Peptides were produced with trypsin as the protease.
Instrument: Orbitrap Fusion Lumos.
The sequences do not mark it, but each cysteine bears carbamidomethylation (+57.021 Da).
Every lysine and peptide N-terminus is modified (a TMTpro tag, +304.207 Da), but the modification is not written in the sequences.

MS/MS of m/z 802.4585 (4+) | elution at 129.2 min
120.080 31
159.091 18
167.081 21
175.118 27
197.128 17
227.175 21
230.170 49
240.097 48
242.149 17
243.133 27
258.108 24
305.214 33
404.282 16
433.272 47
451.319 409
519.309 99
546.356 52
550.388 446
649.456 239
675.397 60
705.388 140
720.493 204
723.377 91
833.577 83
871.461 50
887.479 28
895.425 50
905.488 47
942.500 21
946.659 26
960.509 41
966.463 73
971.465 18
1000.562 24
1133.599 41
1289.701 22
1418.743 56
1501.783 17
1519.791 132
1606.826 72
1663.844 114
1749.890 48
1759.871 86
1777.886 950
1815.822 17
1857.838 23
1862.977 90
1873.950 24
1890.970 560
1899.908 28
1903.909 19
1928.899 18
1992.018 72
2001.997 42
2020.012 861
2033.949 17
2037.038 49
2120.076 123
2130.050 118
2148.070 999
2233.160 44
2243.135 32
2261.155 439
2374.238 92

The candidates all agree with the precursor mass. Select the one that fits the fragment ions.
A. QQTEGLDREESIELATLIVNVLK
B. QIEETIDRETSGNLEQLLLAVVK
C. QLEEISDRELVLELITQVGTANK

It is B, QIEETIDRETSGNLEQLLLAVVK. The b and y ions that match come to 2 for A, 22 for B and 4 for C.

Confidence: 99%
Assigned peaks:
451.319 y1
550.388 y2
649.456 y3
720.493 y4
833.577 y5
946.659 y6
433.272 b1
546.356 b2
675.397 b3
905.488 b5
1133.599 b7
1289.701 b8
1418.743 b9
1519.791 b10
1606.826 b11
1663.844 b12
1777.886 b13
1890.970 b14
2020.012 b15
2148.070 b16
2261.155 b17
2374.238 b18
887.479 b5-H2O
1000.562 b6-H2O
1501.783 b10-H2O
1759.871 b13-H2O
1873.950 b14-NH3
2001.997 b15-H2O
2130.050 b16-H2O
2243.135 b17-H2O
1749.890 a13
1862.977 a14
1992.018 a15
2120.076 a16
2233.160 a17
227.175 internal LL
240.097 internal EQ-H2O
242.149 internal QL
243.133 internal IE
258.108 internal EQ
305.214 whole tag